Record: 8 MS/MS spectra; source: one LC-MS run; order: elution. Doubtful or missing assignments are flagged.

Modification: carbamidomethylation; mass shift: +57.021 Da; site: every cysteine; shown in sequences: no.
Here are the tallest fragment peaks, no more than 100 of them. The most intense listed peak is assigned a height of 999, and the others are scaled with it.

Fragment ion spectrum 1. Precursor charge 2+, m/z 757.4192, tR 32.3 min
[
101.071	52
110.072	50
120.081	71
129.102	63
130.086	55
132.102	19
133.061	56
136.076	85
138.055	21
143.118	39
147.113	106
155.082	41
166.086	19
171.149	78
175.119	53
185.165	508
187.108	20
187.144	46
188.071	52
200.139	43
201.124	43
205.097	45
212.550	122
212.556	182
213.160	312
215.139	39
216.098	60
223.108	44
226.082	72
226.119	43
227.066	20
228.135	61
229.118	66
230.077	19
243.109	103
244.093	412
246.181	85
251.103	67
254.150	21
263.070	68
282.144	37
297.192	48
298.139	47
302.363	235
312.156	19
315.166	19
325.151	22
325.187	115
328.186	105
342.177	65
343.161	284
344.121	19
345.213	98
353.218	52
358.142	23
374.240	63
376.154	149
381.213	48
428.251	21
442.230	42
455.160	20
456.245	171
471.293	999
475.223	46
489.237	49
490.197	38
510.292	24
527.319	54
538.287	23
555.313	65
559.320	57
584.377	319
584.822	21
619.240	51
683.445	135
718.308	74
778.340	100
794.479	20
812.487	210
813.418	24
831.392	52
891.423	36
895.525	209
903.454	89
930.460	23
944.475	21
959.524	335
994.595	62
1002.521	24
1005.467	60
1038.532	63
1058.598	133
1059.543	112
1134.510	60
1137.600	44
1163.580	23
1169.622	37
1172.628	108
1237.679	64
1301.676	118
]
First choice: LVDQVM[Oxidation]EVLPGAVK
Match probability: 99%
Other contenders: none
Fragment matches: immonium Q 101.071, y1-H2O 129.102, y1-NH3 130.086, y1 147.113, internal PG 155.082, a2 185.165, internal QV-CO 200.139, internal EV-CO 201.124, b2 213.160, internal DQ-CO 216.098, internal PGA 226.119, internal QV 228.135, internal EV 229.118, internal DQ 244.093, y2 246.181, internal PGAV 325.187, b3 328.186, internal VDQ 343.161, internal VM[Oxidation]E-H2O 358.142, y4 374.240, internal VM[Oxidation]E 376.154, a4 428.251, internal VDQV 442.230, b4 456.245, y5 471.293, internal VM[Oxidation]EV 475.223, internal M[Oxidation]EVL 489.237, internal DQVM[Oxidation] 490.197, a5 527.319, b5-NH3 538.287, b5 555.313, y6 584.377, y11-H2O++ 584.822, y7 683.445, y8-H2O 794.479, y8 812.487, b7 831.392, y9-CH4SO 895.525, b8 930.460, y9 959.524, y10-CH4SO 994.595, y10 1058.598, y11-NH3 1169.622, y12-CH4SO 1237.679, y12 1301.676

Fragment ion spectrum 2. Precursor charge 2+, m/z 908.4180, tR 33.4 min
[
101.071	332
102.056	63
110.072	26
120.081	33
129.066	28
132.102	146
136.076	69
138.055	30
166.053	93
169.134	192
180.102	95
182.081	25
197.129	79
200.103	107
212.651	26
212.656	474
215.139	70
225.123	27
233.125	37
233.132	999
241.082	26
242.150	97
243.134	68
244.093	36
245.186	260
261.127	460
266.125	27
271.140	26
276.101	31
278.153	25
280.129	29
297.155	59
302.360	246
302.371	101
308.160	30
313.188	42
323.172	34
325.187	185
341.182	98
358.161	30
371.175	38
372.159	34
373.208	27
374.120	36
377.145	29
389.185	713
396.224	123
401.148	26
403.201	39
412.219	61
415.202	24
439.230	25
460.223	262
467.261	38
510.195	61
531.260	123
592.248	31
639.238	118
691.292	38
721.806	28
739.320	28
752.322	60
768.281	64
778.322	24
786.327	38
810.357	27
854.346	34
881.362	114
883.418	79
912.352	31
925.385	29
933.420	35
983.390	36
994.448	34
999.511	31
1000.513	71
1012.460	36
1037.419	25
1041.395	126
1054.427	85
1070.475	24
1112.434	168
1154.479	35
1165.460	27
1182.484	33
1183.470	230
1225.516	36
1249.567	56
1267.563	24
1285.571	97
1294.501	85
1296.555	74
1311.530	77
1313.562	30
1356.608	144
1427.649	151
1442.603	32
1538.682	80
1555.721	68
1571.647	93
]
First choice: M[Oxidation]LQAACIEHQDEELL
Match probability: 50%
Other contenders: M[Oxidation]IQAACIEHQDEELL 50%
Mass alone cannot separate the I and L versions.
Fragment matches, assuming the first: immonium Q 101.071, immonium E 102.056, immonium H 110.072, y1 132.102, b2-CH4SO 197.129, internal QA 200.103, internal IE-CO 215.139, internal IE-H2O 225.123, a2 233.132, internal LQ 242.150, internal IE 243.134, internal QD 244.093, y2 245.186, b2 261.127, internal HQ 266.125, internal QAA 271.140, internal LQA 313.188, b3-CH4SO 325.187, b3-H2O 371.175, b3-NH3 372.159, internal DEE 374.120, b3 389.185, b4-CH4SO 396.224, b4 460.223, b5-CH4SO 467.261, internal EHQD 510.195, b5 531.260, b6 691.292, b12++ 721.806, b13++ 786.327, y7 883.418, b8 933.420, y8-H2O 994.448, y8 1012.460, b9 1070.475, b11-CH4SO 1249.567, y10-H2O 1267.563, y10 1285.571, b11 1313.562, y11 1356.608, y12 1427.649, b12 1442.603, y13-NH3 1538.682, y13 1555.721, b13 1571.647

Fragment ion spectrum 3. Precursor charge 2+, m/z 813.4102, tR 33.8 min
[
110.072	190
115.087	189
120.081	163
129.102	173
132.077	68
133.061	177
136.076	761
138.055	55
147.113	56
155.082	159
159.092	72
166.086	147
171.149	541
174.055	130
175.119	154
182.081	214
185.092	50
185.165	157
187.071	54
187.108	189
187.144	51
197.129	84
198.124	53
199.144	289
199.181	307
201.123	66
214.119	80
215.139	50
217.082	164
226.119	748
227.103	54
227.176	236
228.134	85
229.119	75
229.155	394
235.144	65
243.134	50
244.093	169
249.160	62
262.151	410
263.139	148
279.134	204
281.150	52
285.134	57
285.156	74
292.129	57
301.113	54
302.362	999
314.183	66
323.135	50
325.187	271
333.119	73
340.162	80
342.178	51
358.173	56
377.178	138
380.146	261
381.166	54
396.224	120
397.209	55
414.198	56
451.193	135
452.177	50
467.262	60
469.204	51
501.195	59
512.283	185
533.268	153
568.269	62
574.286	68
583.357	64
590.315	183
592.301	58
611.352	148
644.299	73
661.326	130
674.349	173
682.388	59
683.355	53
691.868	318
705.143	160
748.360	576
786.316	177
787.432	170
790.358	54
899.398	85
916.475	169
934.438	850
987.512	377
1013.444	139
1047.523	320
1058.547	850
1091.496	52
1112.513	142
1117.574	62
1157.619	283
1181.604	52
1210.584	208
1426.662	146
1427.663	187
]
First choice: ENPQVAAELEQ[Deamidated]QIR
Match probability: 50%
Other contenders: ENPQVAAELEQQ[Deamidated]IR 45%
The site of the modification is ambiguous.
Fragment matches, assuming the first: y1 175.119, b2 244.093, b3-H2O 323.135, b4-H2O 451.193, b4-NH3 452.177, b4 469.204, b5 568.269, y5 674.349, y12-NH3++ 683.355, y12++ 691.868, y6 787.432, y7 916.475, y8 987.512, y9 1058.547, y10 1157.619

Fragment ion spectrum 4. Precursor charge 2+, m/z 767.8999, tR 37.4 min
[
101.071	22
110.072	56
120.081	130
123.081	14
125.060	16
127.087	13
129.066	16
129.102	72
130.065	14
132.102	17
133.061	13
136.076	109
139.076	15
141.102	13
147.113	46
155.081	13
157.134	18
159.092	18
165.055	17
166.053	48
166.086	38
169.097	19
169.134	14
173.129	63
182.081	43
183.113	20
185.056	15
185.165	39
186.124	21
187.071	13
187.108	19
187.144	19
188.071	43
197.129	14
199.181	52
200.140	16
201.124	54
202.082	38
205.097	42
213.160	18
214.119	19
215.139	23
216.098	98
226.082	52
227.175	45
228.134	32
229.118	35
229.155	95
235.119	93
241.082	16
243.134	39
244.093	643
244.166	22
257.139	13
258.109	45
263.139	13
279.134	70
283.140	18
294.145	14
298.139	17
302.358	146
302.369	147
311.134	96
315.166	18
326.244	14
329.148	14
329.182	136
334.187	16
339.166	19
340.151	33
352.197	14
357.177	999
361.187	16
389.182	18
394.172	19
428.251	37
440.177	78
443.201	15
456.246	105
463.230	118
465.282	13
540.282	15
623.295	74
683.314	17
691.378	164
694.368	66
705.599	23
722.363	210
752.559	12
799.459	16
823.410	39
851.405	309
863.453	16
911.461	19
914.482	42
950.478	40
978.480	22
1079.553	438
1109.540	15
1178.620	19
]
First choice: NELVPAGYPHVEPL
Match probability: 99%
Other contenders: none
Fragment matches: internal AG-CO 101.071, immonium H 110.072, internal AG 129.066, y1 132.102, immonium Y 136.076, internal PA-CO 141.102, internal PA 169.097, internal VP-CO 169.134, internal LV-CO 185.165, internal VP 197.129, internal VE-CO 201.124, internal LV 213.160, internal EL-CO 215.139, a2 216.098, b2-H2O 226.082, internal VE 229.118, y2 229.155, internal PH 235.119, internal EL 243.134, b2 244.093, a3 329.182, internal PHV 334.187, b3-H2O 339.166, b3-NH3 340.151, b3 357.177, internal PAGY 389.182, a4 428.251, b4 456.246, internal PHVE 463.230, y10++ 540.282, internal PAGYPH 623.295, y6 691.378, y8 911.461, y10 1079.553, y11 1178.620

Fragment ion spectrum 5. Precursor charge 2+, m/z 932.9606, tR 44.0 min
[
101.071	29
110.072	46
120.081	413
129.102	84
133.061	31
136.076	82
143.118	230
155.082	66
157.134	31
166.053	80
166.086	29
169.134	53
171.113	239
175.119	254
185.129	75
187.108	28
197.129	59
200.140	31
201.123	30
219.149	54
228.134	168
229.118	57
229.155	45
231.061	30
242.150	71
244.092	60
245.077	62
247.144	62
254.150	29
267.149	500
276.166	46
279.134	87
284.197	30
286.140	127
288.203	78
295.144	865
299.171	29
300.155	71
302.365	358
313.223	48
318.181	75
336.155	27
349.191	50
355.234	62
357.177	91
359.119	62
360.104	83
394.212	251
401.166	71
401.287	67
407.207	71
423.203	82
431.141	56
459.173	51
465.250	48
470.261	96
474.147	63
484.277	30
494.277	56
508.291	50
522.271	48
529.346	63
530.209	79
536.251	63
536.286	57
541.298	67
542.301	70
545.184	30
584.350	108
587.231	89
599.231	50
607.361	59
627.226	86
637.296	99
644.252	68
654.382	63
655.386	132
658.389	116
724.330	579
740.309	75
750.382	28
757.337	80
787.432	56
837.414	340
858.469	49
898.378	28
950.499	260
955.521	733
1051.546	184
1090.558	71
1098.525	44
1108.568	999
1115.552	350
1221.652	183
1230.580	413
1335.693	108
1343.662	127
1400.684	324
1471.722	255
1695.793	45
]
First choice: none found

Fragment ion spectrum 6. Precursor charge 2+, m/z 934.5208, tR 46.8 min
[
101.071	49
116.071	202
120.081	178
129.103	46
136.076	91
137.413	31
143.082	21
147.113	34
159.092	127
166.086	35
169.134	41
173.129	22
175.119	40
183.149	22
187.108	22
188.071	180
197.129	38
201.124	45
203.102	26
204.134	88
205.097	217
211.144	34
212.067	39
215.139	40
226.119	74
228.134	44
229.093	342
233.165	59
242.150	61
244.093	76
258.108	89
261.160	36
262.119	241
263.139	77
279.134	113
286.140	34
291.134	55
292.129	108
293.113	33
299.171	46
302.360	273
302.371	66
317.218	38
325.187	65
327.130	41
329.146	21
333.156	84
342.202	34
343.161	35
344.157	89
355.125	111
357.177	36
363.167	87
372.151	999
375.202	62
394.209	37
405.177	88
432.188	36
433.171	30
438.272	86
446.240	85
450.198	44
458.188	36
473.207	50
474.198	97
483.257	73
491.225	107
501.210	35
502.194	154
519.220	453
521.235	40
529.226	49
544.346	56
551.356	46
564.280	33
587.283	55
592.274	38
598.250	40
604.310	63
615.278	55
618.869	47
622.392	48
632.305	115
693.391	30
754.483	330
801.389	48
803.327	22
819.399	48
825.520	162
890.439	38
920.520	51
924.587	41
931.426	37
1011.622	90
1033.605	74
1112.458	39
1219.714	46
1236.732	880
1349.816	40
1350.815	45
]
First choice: NNE[Methyl]FIPQSVAPINLIGK
Match probability: 90%
Other contenders: none
Fragment matches: immonium Q 101.071, immonium F 120.081, y1-H2O 129.103, y1 147.113, internal IP-CO 183.149, y2-NH3 187.108, y2 204.134, internal IP 211.144, b2-NH3 212.067, internal PQ 226.119, internal IN 228.134, b2 229.093, internal FI-CO 233.165, internal NE[Methyl] 258.108, internal FI 261.160, internal E[Methyl]F-CO 263.139, internal E[Methyl]F 291.134, y3 317.218, internal PIN 325.187, a3 344.157, b3-NH3 355.125, b3 372.151, internal NE[Methyl]F 405.177, internal PINL 438.272, internal PQSVA 483.257, a4 491.225, b4-H2O 501.210, b4-NH3 502.194, b4 519.220, y5 544.346, internal PINLI 551.356, a5 604.310, b5-NH3 615.278, y12++ 618.869, b5 632.305, y7 754.483, y8 825.520, y9 924.587, y10 1011.622, y12-NH3 1219.714, y12 1236.732, y13 1349.816, y13 iso1 1350.815

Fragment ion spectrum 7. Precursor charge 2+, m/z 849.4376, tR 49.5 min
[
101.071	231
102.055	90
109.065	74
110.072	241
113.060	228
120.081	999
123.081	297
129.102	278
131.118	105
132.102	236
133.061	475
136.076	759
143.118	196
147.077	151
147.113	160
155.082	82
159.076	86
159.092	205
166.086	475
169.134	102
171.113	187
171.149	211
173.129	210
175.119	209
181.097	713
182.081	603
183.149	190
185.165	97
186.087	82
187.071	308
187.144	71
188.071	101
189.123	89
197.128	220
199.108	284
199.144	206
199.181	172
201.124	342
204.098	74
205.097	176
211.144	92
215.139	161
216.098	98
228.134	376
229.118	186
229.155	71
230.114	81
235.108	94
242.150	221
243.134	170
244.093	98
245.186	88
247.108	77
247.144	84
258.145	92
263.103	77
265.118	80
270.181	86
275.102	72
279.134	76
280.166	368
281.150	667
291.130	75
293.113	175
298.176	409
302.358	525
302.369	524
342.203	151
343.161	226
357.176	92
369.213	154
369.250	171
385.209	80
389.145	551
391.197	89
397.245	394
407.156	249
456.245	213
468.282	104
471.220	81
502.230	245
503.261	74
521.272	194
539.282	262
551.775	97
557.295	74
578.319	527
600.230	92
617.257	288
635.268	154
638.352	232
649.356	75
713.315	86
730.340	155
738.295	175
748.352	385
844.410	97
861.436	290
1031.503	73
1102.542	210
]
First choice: EYNLDLISTAPTVVY
Match probability: 99%
Other contenders: none
Fragment matches: a1 102.055, immonium Y 136.076, y1 182.081, a2 265.118, b2-H2O 275.102, internal PTV-H2O 280.166, y2 281.150, b2 293.113, internal PTV 298.176, internal LDL 342.203, internal NLD 343.161, internal STAP 357.176, internal APTV 369.213, b3-H2O 389.145, internal YNL 391.197, internal PTVV 397.245, b3 407.156, internal NLDL 456.245, b4-H2O 502.230, y5 578.319, b5-H2O 617.257, b5 635.268, y6 649.356, b6-H2O 730.340, b6 748.352, b7-NH3 844.410, b7 861.436, b9-H2O 1031.503, b10-H2O 1102.542

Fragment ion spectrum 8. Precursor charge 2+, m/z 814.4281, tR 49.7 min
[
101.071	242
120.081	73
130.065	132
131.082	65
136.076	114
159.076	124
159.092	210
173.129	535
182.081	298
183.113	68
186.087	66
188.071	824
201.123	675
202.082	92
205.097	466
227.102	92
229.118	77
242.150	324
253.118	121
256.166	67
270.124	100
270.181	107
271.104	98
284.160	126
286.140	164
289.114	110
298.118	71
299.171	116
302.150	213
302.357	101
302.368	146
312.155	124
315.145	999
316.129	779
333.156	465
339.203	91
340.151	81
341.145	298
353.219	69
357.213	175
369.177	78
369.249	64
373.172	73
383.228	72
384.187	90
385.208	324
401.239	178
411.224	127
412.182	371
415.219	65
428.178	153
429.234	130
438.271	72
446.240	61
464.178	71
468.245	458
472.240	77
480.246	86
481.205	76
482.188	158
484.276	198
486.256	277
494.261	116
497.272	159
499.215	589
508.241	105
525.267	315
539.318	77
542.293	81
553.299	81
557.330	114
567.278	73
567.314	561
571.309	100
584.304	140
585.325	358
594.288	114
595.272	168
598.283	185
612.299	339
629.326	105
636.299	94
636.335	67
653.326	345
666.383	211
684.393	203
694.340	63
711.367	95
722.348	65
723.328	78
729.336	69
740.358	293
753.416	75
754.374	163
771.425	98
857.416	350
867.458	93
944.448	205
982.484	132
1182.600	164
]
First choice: TVDIGVVSPENALQW
Match probability: 90%
Other contenders: none
Fragment matches: immonium Q 101.071, immonium W 159.092, a2 173.129, b2-H2O 183.113, b2 201.123, y1 205.097, internal GVV 256.166, internal IGV 270.181, internal VSP 284.160, internal DIG 286.140, internal NAL 299.171, y2-H2O 315.145, y2-NH3 316.129, y2 333.156, internal PEN 341.145, internal IGVV 369.249, internal VVSP 383.228, internal VDIG 385.208, a4 401.239, b4-H2O 411.224, internal PENA 412.182, internal SPEN 428.178, b4 429.234, y3 446.240, b5-H2O 468.245, b5 486.256, internal PENAL 525.267, a6 557.330, b6-H2O 567.314, b6 585.325, internal PENALQ 653.326, b7-H2O 666.383, b7 684.393, b8-H2O 753.416, b8 771.425, y7 857.416, y8 944.448, b12 1182.600

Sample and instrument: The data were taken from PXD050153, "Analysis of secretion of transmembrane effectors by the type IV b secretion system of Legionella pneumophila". Origin (species): Legionella pneumophila. The study asks how transmembrane-domain effectors of Legionella pneumophila are secreted by the type IVb (Dot/Icm) secretion system. Bacterial crude membranes were separated on a sucrose density gradient into 12 fractions, and fractions were analysed by in-gel digestion and LC-MS/MS to profile effector localisation. Some inner membrane samples were urea-extracted before analysis. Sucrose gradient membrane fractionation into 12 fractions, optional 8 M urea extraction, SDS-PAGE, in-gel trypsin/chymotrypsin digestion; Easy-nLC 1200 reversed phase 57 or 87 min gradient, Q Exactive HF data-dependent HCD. The enzyme used for digestion was trypsin. Precursors were fragmented using HCD.